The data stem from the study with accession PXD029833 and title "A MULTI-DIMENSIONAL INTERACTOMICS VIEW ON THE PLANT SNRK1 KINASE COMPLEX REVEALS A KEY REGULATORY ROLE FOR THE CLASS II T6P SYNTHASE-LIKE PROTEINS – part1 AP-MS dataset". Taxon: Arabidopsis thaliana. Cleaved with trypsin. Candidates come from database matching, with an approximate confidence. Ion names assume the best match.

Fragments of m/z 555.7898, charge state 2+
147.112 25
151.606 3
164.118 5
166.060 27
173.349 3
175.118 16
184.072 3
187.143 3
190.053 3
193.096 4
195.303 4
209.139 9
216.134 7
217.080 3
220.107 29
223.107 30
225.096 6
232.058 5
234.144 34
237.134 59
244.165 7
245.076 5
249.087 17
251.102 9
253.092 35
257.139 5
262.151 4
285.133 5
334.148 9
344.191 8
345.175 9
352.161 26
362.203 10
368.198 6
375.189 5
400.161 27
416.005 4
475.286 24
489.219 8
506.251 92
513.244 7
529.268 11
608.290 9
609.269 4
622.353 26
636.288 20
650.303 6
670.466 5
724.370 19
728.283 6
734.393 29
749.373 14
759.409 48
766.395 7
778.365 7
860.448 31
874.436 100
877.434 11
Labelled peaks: y1 +K = 147.112, y2 +S = 234.144, y3 +Q = 362.203, y4 +L = 475.286, y5 +F = 622.353, y6 +H = 759.409, y7 +D = 874.436, y8++ +H = 506.251, b2 +VH = 237.134, b3 +D = 352.161, b4 +H = 489.219, b5 +F = 636.288, b6 +L = 749.373, b6++ = 375.189, b7 +Q = 877.434, y2-H2O = 216.134, y3-H2O = 344.191, y3-NH3 = 345.175, b3-H2O = 334.148, a2 = 209.139, a5 = 608.290, internal-HD-CO = 225.096, internal-HD = 253.092, internal-HF-CO = 257.139, internal-HF = 285.133, internal-DHF = 400.161, internal-DHFL = 513.244
Top hit: VHDHFLQSK - confident
Theoretical neutral mass: 1109.5618 Da
Precursor error: +2.9 ppm
Explained intensity: 67%
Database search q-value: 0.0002
Measured neutral mass: 1109.565 Da